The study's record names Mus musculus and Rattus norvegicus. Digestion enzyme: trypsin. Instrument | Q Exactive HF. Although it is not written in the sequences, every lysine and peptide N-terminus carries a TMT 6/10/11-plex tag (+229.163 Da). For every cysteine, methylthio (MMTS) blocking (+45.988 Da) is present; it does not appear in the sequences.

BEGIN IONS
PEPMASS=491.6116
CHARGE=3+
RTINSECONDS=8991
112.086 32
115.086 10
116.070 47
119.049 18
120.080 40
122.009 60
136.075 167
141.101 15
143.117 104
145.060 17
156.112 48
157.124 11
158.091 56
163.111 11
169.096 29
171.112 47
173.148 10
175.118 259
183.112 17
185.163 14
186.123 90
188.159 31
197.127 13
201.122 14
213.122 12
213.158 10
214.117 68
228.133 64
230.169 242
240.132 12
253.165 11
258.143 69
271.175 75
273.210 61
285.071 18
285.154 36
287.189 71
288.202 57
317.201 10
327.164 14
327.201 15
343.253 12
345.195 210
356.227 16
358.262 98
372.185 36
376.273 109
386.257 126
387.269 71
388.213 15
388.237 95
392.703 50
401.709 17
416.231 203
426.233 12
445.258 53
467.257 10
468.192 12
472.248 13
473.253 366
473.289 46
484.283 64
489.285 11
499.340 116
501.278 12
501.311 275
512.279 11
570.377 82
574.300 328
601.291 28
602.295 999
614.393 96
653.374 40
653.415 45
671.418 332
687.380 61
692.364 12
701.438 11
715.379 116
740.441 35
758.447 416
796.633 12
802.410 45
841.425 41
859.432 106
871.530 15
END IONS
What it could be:
1. DAGQ[+0.9840]ISGLNVLR | 0.99
PTMs: deamidation on Q4
Formula: C60[13C]4H110N17[15N]O21
Precursor error: -4.6 ppm
Observed mass: 1471.813 Da
Order not fixed by the main ion series: none
Annotated peaks:
b4: 602.30
y7: 758.45
b3: 473.25
y6: 671.42
a4: 574.30
y4: 501.31
y1: 175.12
tag ion: 230.17
b1: 345.20
b2: 416.23
b5: 715.38
b7: 859.43
GL-CO internal: 143.12
y5: 614.39
a2: 388.24
NV-CO internal: 186.12
y2-NH3: 271.18
y3: 387.27
ISG internal: 258.14
NV internal: 214.12
LN internal: 228.13
y4-NH3: 484.28
a5: 687.38
y2: 288.20
y1-NH3: 158.09
a3: 445.26
GL internal: 171.11
b6: 802.41
b7-H2O: 841.43
SGLN internal: 372.19
GLN internal: 285.15
y7-H2O: 740.44
imm. R-NH3: 112.09
SG internal: 145.06
IS-H2O internal: 183.11
LNV internal: 327.20
y8: 871.53
VL-CO internal: 185.16
IS internal: 201.12
ISG-H2O internal: 240.13
a1: 317.20
VL internal: 213.16